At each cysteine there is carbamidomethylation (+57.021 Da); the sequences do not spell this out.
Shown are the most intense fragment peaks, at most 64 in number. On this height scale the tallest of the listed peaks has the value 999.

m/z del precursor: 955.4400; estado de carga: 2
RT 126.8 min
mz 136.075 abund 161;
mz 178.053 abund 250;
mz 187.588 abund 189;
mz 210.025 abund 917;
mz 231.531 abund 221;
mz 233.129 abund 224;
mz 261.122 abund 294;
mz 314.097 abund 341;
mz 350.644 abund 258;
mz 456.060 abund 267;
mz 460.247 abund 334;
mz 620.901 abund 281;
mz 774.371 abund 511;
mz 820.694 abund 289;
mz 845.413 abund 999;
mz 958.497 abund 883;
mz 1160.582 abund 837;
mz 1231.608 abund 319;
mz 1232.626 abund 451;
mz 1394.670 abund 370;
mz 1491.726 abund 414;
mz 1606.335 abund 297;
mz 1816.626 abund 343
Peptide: DESSPYAAMLAAQDVADR [90%]
Elemental formula: C79H124N22O31S | Precursor mass error: +6.9 ppm | Intensity explained: 60% | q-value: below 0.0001 | Protein match: Small ribosomal subunit protein uS11 (rps-14, P48150) | Residues: 68-85 | Neutral mass: 1908.865 Da | Order not fixed by the main ion series: D1-S4, A8-M9, A12-D14, V15-R18
Assignments:
845.413	y(8)
958.497	y(9)
1160.582	y(11)
774.371	y(7)
1491.726	y(14)
1394.670	y(13)
314.097	b(3)-H2O
460.247	y(4)
1231.608	y(12)
261.122	int(PY)
233.129	int(PY-CO)
136.075	imm Y

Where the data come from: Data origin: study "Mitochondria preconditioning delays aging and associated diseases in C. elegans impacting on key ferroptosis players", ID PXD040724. The sample material stems from Caenorhabditis elegans. The study asks whether mild iron depletion, through frataxin silencing or the iron chelator bipyridine, protects C. elegans against hypoxia-, age- and proteotoxicity-induced neuromuscular decline, possibly by counteracting ferroptosis. Proteomics of worm lysates was used to examine the mechanism. Experimental condition: material: whole worms; extract: tryptic digest of worm lysate. Protein digestion was performed with trypsin. The data come from Q Exactive.